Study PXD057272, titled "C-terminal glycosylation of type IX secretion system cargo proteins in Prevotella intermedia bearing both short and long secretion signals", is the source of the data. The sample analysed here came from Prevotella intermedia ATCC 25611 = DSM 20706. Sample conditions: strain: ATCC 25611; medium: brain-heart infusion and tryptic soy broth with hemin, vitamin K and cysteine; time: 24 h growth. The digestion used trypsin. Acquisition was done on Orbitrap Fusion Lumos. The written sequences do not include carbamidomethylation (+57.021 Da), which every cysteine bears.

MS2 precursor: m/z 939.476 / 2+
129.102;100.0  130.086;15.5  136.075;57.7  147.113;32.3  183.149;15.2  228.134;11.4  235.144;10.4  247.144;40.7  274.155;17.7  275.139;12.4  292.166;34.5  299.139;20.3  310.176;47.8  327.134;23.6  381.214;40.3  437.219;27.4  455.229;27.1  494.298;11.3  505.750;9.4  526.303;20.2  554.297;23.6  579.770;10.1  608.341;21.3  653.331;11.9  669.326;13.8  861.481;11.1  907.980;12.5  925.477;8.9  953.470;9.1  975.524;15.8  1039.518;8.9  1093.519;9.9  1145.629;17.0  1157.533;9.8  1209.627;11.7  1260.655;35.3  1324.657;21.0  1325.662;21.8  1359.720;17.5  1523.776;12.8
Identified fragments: 147.113 is y1; 310.176 is y2; 381.214 is y3; 494.298 is y4; 608.341 is y5; 925.477 is y8; 1039.518 is y9; 1209.627 is y11; 1324.657 is y12; 292.166 is b2; 455.229 is b3; 554.297 is b4; 669.326 is b5; 953.470 is b8; 505.750 is b9^2+; 1157.533 is b10; 129.102 is y1-H2O; 130.086 is y1-NH3; 861.481 is y8-CH4SO; 975.524 is y9-CH4SO; 1145.629 is y11-CH4SO; 1260.655 is y12-CH4SO; 1359.720 is y13-CH4SO; 274.155 is b2-H2O; 275.139 is b2-NH3; 437.219 is b3-H2O; 526.303 is a4; 228.134 is internal-IN; 299.139 is internal-YY-CO; 327.134 is internal-YY; 136.075 is Y immonium; 1325.662 is y12 13C
Plausible peptides:
  KYYVN(deam)GINGM(ox)LNIAYK | firm, 99%
Modified residues: deamidation on N5 and oxidation on M10
Elemental formula: C86H132N20O25S
Explained intensity: 86%
Bond coverage: 13 of 15
Measured neutral mass: 1876.937 Da
Stretches of unproven order: K1-Y2, G6-I7